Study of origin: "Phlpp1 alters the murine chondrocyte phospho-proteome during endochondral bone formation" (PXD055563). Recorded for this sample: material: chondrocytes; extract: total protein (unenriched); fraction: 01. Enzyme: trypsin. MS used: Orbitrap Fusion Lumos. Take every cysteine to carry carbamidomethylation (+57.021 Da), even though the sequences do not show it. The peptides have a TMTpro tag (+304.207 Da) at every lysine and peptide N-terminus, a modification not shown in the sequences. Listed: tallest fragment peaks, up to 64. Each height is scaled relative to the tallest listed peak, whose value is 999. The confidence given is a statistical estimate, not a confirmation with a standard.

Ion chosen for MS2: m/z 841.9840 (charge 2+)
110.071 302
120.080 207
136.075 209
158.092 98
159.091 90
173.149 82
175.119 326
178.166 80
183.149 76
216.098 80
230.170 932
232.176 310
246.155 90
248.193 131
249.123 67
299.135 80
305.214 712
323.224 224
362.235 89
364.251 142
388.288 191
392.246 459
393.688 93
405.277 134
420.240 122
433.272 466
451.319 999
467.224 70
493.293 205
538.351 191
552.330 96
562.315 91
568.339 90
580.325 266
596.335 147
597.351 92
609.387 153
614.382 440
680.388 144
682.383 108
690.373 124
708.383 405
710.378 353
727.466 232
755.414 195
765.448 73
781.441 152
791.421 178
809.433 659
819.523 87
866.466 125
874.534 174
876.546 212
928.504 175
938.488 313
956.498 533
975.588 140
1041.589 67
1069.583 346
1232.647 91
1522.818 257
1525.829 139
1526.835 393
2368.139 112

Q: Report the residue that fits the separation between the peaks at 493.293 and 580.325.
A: The gap amounts to 87.032; the matching residue is serine (S) at residue mass 87.032.

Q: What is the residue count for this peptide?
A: 9 residues in total.

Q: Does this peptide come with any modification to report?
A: Modifications to report: none.

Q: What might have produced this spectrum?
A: STSQTFIYK
Assignment confidence: 0.99

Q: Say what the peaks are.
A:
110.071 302 unassigned
120.080 207 F immonium
136.075 209 Y immonium
158.092 98 unassigned
159.091 90 unassigned
173.149 82 unassigned
175.119 326 unassigned
178.166 80 unassigned
183.149 76 unassigned
216.098 80 int. SQ
230.170 932 unassigned
232.176 310 unassigned
246.155 90 unassigned
248.193 131 unassigned
249.123 67 int. TF
299.135 80 unassigned
305.214 712 cleaved tag
323.224 224 unassigned
362.235 89 unassigned
364.251 142 a1+
388.288 191 unassigned
392.246 459 b1+
393.688 93 unassigned
405.277 134 unassigned
420.240 122 unassigned
433.272 466 unassigned
451.319 999 y1+
467.224 70 unassigned
493.293 205 b2+
538.351 191 unassigned
552.330 96 y6++
562.315 91 b3-H2O+
568.339 90 unassigned
580.325 266 b3+
596.335 147 unassigned
597.351 92 y2-NH3+
609.387 153 unassigned
614.382 440 y2+
680.388 144 a4+
682.383 108 unassigned
690.373 124 b4-H2O+
708.383 405 b4+
710.378 353 unassigned
727.466 232 y3+
755.414 195 unassigned
765.448 73 unassigned
781.441 152 a5+
791.421 178 b5-H2O+
809.433 659 b5+
819.523 87 unassigned
866.466 125 unassigned
874.534 174 y4+
876.546 212 unassigned
928.504 175 a6+
938.488 313 b6-H2O+
956.498 533 b6+
975.588 140 y5+
1041.589 67 a7+
1069.583 346 b7+
1232.647 91 b8+
1522.818 257 unassigned
1525.829 139 unassigned
1526.835 393 unassigned
2368.139 112 unassigned